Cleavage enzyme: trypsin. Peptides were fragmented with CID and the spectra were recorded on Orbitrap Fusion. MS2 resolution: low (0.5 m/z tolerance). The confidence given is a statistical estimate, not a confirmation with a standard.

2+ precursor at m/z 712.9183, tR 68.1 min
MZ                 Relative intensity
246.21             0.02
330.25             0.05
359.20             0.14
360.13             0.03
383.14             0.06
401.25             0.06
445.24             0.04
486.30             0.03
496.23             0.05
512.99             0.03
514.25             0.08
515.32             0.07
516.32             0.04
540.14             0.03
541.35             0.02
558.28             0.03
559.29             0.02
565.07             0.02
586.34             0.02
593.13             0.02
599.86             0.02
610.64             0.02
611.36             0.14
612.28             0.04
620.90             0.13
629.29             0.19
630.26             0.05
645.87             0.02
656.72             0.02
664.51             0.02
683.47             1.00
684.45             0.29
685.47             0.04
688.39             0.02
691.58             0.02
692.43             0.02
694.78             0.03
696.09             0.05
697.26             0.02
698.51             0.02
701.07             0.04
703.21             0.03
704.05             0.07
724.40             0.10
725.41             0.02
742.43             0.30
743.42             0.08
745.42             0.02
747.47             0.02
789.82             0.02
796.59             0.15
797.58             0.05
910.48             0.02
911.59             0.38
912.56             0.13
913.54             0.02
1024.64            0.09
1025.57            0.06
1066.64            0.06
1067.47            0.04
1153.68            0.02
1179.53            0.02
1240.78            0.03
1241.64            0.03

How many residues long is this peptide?
Length: 14 residues.

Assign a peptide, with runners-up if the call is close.
AISELDLPAGVLAR, 0.99

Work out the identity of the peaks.
| m/z | ion |
|---|---|
| 683.47 | y7 |
| 911.59 | y9 |
| 742.43 | b7 |
| 684.45 | y7 isotope |
| 629.29 | b6 |
| 796.59 | y8 |
| 359.20 | y3 |
| 611.36 | b6-H2O |
| 620.90 | y12^2+ |
| 912.56 | y9 isotope |
| 724.40 | b7-H2O |
| 1024.64 | y10 |
| 514.25 | b5 |
| 743.42 | b7 isotope |
| 704.05 | precursor-H2O^2+ |
| 515.32 | y5 |
| 1066.64 | b11 |
| 401.25 | b4 |
| 383.14 | b4-H2O |
| 1025.57 | y10 isotope |
| 797.58 | y8 isotope |
| 496.23 | b5-H2O |
| 630.26 | b6 isotope |
| 612.28 | b6-H2O isotope |
| 1067.47 | b11 isotope |
| 486.30 | a5 |
| 1240.78 | y12 |
| 360.13 | y3 isotope |
| 512.99 | y10^2+ |
| 910.48 | b9 |
| 246.21 | y2 |
| 1153.68 | y11 |
| 586.34 | y6 |

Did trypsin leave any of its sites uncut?
No, none.

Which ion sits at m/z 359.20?
Identity of m/z 359.20: y3 - the last 3 residues (LAR), charge 1+.

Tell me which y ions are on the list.
y2, y3, y5, y6, y7, y8, y9, y10, y11 and y12.